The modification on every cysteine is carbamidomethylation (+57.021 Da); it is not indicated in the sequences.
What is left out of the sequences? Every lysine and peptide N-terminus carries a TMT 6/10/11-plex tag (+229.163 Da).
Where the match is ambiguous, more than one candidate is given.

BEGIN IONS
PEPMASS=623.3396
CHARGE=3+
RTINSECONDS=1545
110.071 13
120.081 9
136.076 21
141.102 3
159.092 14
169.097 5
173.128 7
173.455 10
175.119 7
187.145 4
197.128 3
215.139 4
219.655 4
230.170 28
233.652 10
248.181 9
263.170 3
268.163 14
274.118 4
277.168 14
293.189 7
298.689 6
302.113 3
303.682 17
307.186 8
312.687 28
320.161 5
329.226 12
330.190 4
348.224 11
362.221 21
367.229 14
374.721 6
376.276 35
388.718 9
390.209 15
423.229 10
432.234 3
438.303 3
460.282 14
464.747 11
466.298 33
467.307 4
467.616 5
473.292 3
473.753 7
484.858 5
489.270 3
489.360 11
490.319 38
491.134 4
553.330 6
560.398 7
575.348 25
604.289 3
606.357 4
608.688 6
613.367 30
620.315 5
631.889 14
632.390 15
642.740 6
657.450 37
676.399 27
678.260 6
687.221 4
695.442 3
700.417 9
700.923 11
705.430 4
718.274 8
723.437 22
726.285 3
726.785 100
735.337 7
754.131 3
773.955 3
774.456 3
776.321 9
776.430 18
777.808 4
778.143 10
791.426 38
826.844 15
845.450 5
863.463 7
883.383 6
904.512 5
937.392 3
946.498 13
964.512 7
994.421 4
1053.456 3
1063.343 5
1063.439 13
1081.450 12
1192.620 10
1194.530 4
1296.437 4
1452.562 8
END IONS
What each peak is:
376.276: y1
490.319: y2
676.399: y3
791.426: y4
904.512: y5
367.229: b1
466.298: b2
233.652: b2^2
613.367: b3
307.186: b3^2
776.430: b4
388.718: b4^2
863.463: b5
432.234: b5^2
964.512: b6
1192.620: b8
473.292: y2-NH3
330.190: y3-NH3^2
845.450: b5-H2O
423.229: b5-H2O^2
946.498: b6-H2O
473.753: b6-H2O^2
438.303: a2
110.071: Imm-H
120.081: Imm-F
136.076: Imm-Y
159.092: Imm-W
230.170: intact tag
Ranked matches:
  HVFYSTIDWNK 99%
PTMs: only the fixed ones; Formula: C83[13C]8H132N18[15N]2O22; Error: -3.4 ppm; Protein: Ribosomal protein S6 kinase alpha-1 (RPS6KA1, Q15418); Species: Homo sapiens

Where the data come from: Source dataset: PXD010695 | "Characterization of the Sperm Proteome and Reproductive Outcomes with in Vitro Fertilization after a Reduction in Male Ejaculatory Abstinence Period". The sample was obtained from Homo sapiens. Recorded for this sample: material: sperm from semen; clinical group: normal. The proteins had been digested by trypsin. MS2 spectra: HCD, acquired on Orbitrap Fusion.